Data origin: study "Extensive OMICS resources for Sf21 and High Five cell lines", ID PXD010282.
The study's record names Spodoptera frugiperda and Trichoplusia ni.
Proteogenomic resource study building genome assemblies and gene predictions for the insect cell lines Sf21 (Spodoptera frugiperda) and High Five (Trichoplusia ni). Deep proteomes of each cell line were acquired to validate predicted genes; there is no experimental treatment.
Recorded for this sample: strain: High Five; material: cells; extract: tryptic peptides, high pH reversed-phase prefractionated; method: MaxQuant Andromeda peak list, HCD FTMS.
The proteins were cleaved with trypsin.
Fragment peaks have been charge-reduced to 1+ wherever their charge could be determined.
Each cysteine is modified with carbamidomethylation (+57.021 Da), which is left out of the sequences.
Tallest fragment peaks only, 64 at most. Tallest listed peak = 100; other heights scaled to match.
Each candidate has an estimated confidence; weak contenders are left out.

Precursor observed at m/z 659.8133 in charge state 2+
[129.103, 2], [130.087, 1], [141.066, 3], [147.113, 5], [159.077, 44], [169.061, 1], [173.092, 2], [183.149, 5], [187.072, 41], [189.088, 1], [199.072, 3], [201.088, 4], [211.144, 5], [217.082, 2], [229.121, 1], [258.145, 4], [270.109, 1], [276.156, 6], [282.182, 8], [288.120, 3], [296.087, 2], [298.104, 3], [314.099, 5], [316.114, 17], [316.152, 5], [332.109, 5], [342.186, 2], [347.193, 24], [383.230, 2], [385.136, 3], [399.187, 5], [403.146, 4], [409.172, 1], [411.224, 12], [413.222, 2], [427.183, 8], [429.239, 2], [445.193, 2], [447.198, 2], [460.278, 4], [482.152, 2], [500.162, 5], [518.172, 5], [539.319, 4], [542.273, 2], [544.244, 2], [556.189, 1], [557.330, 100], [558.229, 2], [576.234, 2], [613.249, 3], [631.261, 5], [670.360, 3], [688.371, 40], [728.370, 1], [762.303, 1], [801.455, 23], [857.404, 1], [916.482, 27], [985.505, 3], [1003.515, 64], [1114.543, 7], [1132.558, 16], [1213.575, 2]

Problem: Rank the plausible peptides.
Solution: DAESDLMPIAEK, probability 99%

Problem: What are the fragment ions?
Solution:
129.10  y1-H2O
130.09  y1-NH3
147.11  y1
159.08  a2
169.06  b2-H2O
173.09  int AE-CO
183.15  int PI-CO
187.07  b2
189.09  int ES-CO
199.07  int ES-H2O
201.09  int AE
211.14  int PI
217.08  int ES
258.15  y2-H2O
276.16  y2
282.18  int PIA
288.12  a3
298.10  b3-H2O
314.10  int ESD-H2O
316.11  b3
316.15  int SDL
332.11  int ESD
342.19  int LMP
347.19  y3
385.14  b4-H2O
403.15  b4
411.22  int PIAE
413.22  int MPIA
445.19  int ESDL
460.28  y4
500.16  b5-H2O
518.17  b5
539.32  y5-H2O
557.33  y5
613.25  b6-H2O
631.26  b6
670.36  y6-H2O
688.37  y6
762.30  b7
801.46  y7
916.48  y8
985.51  y9-H2O
1003.52  y9
1114.54  y10-H2O
1132.56  y10

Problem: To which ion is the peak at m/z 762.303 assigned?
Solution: It is b7 at m/z 762.303: the first 7 residues (DAESDLM), charge 1+.

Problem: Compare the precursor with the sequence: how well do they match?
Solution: The theoretical m/z is 659.8134, which gives an error of -0.1 ppm.

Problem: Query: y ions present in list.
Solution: y1, y2, y3, y4, y5, y6, y7, y8, y9 and y10.

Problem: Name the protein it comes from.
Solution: Rab proteins geranylgeranyltransferase component A (LOC113508531, A0A7E5X2K3, Trichoplusia ni), residues 412 to 423.